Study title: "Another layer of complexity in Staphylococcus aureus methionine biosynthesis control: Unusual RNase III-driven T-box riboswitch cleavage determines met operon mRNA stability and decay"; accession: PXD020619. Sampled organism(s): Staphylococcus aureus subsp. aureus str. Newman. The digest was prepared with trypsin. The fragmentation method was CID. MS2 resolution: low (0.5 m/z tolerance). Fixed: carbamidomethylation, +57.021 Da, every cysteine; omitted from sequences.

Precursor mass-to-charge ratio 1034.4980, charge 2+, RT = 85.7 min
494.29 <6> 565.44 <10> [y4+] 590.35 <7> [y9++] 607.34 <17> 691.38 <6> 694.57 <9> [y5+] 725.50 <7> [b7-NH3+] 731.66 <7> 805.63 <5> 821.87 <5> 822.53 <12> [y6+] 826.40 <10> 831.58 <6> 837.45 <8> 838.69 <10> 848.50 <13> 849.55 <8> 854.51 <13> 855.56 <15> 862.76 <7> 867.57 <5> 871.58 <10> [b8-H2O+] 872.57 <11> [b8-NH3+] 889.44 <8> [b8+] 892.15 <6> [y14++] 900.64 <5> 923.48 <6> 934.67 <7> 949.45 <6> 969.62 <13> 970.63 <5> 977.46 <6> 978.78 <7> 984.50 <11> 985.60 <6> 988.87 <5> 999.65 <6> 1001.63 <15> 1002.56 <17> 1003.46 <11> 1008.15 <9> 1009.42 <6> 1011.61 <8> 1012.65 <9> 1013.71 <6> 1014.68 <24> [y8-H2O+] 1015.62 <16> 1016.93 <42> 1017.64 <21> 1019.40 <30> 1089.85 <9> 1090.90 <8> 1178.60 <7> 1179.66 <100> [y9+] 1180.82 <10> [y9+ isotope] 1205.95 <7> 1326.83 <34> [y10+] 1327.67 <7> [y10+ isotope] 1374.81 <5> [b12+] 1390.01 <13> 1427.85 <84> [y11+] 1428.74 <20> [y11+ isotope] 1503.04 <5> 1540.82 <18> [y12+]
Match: GNNNQITFFPLQENEHR(+10) (prob. 0.99)
Theoretical neutral mass: 2066.9798 Da
Matched intensity: 45%
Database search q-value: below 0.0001
Protein's organism: Staphylococcus aureus